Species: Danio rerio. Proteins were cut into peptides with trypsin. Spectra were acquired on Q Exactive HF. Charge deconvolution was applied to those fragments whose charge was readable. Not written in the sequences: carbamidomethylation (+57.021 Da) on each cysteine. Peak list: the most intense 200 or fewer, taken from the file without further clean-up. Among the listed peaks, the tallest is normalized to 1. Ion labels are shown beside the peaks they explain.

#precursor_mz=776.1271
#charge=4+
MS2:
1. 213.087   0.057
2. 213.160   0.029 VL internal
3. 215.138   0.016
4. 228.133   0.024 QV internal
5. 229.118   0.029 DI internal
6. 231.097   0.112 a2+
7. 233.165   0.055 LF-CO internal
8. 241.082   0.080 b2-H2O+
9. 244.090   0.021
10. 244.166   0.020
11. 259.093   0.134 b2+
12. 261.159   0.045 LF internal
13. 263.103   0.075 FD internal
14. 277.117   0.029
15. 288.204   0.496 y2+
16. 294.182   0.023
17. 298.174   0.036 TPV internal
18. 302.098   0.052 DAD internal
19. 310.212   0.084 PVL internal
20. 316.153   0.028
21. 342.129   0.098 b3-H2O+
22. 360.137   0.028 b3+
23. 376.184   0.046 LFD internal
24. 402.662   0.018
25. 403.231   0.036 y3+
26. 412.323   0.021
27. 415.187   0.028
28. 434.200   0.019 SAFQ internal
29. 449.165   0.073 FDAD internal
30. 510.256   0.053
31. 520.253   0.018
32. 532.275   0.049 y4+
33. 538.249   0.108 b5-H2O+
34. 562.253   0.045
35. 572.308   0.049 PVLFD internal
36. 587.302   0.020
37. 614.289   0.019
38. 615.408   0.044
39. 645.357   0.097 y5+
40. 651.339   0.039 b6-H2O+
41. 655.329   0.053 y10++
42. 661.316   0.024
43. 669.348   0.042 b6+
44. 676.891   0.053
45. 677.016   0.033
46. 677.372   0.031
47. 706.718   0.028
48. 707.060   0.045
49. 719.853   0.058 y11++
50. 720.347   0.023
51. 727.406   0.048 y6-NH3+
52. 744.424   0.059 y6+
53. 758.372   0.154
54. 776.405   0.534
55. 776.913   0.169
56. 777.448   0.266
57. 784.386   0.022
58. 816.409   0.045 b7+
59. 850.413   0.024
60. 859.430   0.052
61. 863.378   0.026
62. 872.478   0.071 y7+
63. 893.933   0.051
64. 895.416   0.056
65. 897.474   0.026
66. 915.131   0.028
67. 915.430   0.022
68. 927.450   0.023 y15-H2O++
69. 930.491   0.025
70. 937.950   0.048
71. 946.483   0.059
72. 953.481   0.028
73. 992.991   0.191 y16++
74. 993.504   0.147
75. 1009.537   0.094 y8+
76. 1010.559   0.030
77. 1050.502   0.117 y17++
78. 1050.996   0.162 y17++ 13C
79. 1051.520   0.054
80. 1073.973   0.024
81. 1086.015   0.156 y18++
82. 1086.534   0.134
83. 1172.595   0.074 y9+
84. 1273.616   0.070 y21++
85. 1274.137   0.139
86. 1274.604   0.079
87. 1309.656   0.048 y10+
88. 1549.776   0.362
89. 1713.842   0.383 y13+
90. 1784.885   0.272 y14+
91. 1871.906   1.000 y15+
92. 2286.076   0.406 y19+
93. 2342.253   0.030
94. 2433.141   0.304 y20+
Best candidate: EETPVLFDADISAFQEHYHQVLEDLR
How sure: high, 99%
Also possible: -
Calculated monoisotopic mass: 3100.4778 Da; Precursor mass error: +0.5 ppm; Intensity explained: 63%; Bond coverage: 21 of 25; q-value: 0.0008; Source protein: Dystrophin (dmd, A0A0R4IXX0); Precursor neutral mass: 3100.479 Da; Residues the ladder does not order: P4-V5, F14-Q15, L25-R26